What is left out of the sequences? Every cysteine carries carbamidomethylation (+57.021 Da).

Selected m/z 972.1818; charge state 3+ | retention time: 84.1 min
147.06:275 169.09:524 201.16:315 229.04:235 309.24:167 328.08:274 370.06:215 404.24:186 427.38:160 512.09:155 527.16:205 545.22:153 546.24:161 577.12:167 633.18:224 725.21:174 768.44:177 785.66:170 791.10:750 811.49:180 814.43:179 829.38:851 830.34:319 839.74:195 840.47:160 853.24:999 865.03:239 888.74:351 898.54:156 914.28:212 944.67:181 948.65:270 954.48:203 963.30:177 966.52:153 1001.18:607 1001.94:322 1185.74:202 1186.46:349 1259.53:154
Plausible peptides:
* APAGTFPGSQPQAPASPSLPARPPAPPPPR (confidence 90%)
Modifications: none
Precursor error: -0.5 ppm
Matched intensity: 46%
Bond coverage: 8 of 29
Observed mass: 2913.524 Da
Residues whose order the peaks leave open: A3-T5, P7-Q10, P11-Q12, P14-L19, P20-R30
Peak assignments: b(2) = 169.09; b(6)-H2O = 527.16; b(6) = 545.22; y(5)-NH3 = 546.24; y(11)++ = 577.12; b(9)-H2O = 768.44; y(24)+++ = 791.10; y(8)-NH3 = 811.49; y(17)++ = 853.24; y(18)++ = 888.74; b(10) = 914.28; y(29)+++ = 948.65; y(20)++ = 1001.18; y(24)++ = 1185.74; y(25)++ = 1259.53

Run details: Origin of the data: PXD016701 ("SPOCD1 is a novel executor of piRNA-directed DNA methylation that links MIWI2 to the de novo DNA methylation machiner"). This sample is of Mus musculus origin. Sample conditions: material: foetal testis; time: embryonic day 16.5; genotype: Spocd1 HA-tagged (Spocd1HA/+); treatment: benzonase; extract: anti-HA immunoprecipitation. The proteins were cleaved with trypsin. The instrument in this experiment was Orbitrap Fusion Lumos; ions were fragmented by HCD. Low-resolution MS/MS; allow 0.5 m/z on fragment masses.